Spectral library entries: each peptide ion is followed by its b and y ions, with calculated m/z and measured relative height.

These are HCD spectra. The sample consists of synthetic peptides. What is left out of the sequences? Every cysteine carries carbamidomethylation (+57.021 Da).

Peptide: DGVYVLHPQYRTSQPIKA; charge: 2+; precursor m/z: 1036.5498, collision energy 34
173.056	3	b2
218.150	34	y2
272.124	88	b3
428.287	18	y4
435.187	72	b4
534.256	55	b5
644.854	9	y11^2
647.340	18	b6
713.383	24	y12^2
769.926	5	y13^2
784.399	25	b7
819.460	5	y14^2
822.910	9	b14^2
871.436	6	b15^2
900.991	4	y15^2
927.979	9	b16^2
979.036	7	y17^2
992.026	8	b17^2
1063.589	5	y9
1191.648	5	y10
1288.701	100	y11
1425.760	22	y12
1538.844	4	y13

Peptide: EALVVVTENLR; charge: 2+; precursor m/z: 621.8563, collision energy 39
175.119	19	y1
201.087	78	b2
288.203	4	y2
314.171	38	b3
402.246	14	y3
413.239	8	b4
531.289	9	y4
632.336	39	y5
731.405	66	y6
830.473	100	y7
929.541	37	y8
1042.625	7	y9

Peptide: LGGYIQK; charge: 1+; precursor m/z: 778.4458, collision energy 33
147.113	10	y1
171.113	5	b2
228.134	30	b3
275.171	49	y2
388.255	34	y3
391.198	100	b4
504.282	21	b5
551.319	8	y4
608.340	11	y5
632.340	8	b6
665.362	13	y6

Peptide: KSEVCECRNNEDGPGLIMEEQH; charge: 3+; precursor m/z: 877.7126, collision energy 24
156.077	93	y1
284.135	13	y2
413.178	13	y3
527.255	7	y9^2
542.221	13	y4
673.261	20	y5
703.793	20	b11^2
761.306	100	b12^2
786.345	20	y6
789.817	13	b13^2
866.854	7	b15^2
923.396	33	b16^2
949.910	7	y16^2
979.938	40	b17^2
1045.459	13	b18^2
1053.503	13	y9
1094.446	13	y18^2
1109.980	13	b19^2
1110.525	33	y10
1143.980	7	y19^2
1174.501	27	b20^2
1238.531	40	b21^2
1252.018	27	y21^2

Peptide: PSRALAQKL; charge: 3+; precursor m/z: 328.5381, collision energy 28
132.102	44	y1
171.100	9	b3^2
185.092	4	b2
206.619	8	b4^2
260.197	44	y2
263.161	27	b5^2
298.679	25	b6^2
341.193	15	b3
362.709	17	b7^2
388.255	5	y3
400.261	24	y7^2
412.230	18	b4
426.756	9	b8^2
443.777	60	y8^2
459.293	11	y4
525.314	44	b5
596.352	100	b6
724.410	54	b7

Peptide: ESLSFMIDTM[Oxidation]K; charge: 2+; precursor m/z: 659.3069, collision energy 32
147.113	13	y1
217.082	43	b2
294.148	48	y2
312.157	53	y5^2
330.166	16	b3
377.677	2	y6^2
395.196	49	y3
417.198	6	b4
451.212	3	y7^2
510.223	68	y4
623.307	82	y5
695.307	3	b6
754.347	100	y6
901.416	74	y7
988.448	90	y8
1101.532	15	y9
1188.564	2	y10

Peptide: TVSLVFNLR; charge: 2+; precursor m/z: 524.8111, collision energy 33
175.119	6	y1
201.123	24	b2
288.155	7	b3
288.203	1	y2
401.239	2	b4
402.246	4	y3
549.314	23	y4
648.383	25	y5
761.467	12	y6
848.499	100	y7

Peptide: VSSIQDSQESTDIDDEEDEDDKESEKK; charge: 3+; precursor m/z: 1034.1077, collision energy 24
187.108	12	b2
274.140	19	b3
275.208	6	y2
387.224	12	b4
515.282	12	b5
630.309	19	b6
740.818	12	y12^2
748.420	6	y6
798.331	12	y13^2
855.845	12	y14^2
912.387	19	y15^2
969.900	12	y16^2
974.443	6	b9
1020.424	12	y17^2
1063.940	38	y18^2
1128.462	44	y19^2
1192.491	25	y20^2
1236.007	62	y21^2
1293.520	100	y22^2
1349.036	62	b24^2
1357.550	62	y23^2
1414.092	6	y24^2
1457.608	19	y25^2
1501.124	6	y26^2

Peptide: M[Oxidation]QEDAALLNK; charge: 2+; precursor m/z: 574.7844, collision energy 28
147.113	24	y1
261.156	81	y2
276.101	73	b2
374.240	55	y3
405.144	32	b3
487.324	36	y4
501.267	2	y9^2
520.171	12	b4
558.361	37	y5
591.208	10	b5
629.398	33	y6
662.245	17	b6
744.425	74	y7
775.329	17	b7
873.468	100	y8
888.413	8	b8
1001.526	13	y9

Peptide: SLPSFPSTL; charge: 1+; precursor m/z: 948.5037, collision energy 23
233.150	2	y2
385.208	2	b4
417.234	77	y4
532.277	15	b5
564.303	12	y5
629.329	2	b6
716.361	2	b7
748.388	100	y7
817.409	8	b8

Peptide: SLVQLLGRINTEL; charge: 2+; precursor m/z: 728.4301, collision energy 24
132.102	4	y1
201.123	45	b2
261.145	17	y2
300.192	30	b3
362.192	21	y3
428.250	27	b4
434.274	6	b8^2
476.235	19	y4
490.816	3	b9^2
541.334	53	b5
547.838	15	b10^2
578.838	16	y10^2
598.362	33	b11^2
628.372	23	y11^2
654.419	38	b6
662.883	28	b12^2
711.440	8	b7
745.420	12	y6
802.442	100	y7
867.541	27	b8
915.526	70	y8
980.625	54	b9
1028.610	43	y9
1094.668	37	b10
1156.668	32	y10
1195.716	30	b11
1255.737	7	y11
1324.758	6	b12